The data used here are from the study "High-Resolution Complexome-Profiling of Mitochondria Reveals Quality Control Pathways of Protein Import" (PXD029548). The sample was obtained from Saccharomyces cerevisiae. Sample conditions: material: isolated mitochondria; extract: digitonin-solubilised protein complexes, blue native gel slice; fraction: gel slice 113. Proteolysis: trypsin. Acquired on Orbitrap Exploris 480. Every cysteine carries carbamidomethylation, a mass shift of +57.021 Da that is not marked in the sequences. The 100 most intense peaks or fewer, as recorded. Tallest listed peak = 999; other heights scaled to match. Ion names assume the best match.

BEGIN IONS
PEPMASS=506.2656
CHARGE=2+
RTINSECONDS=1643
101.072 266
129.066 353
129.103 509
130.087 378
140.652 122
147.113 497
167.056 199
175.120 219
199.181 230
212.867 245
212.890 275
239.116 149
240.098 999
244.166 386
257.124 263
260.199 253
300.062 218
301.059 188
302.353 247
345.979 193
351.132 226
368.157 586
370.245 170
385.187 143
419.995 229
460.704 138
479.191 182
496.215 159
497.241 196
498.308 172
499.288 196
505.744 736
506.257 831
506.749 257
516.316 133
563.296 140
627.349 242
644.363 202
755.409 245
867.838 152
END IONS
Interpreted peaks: 147.113: y1+ +K, 260.199: y2+ +L, 516.316: y4+ +QQ, 240.098: b2+ +(pyro)-QQ, 368.157: b3+ +Q, 496.215: b4+ +Q, 129.103: y1-H2O+, 130.087: y1-NH3+, 370.245: y3-H2O+, 498.308: y4-H2O+, 499.288: y4-NH3+, 627.349: y5-NH3+, 755.409: y6-NH3+, 351.132: b3-NH3+, 479.191: b4-NH3+, 257.124: int. QQ, 385.187: int. QQQ, 101.072: immonium Q
ID: (pyro)-QQQQQQLK, probability 0.99
Modifications: cyclisation to pyroglutamate on the N-terminus
Calculated monoisotopic mass: 1010.5145 Da
Precursor error: +2.1 ppm
Matched intensity: 49%
Cleavages seen: 5 of 7
Taxon: Saccharomyces cerevisiae
Observed mass: 1010.517 Da
Order taken from the database: Q1-Q2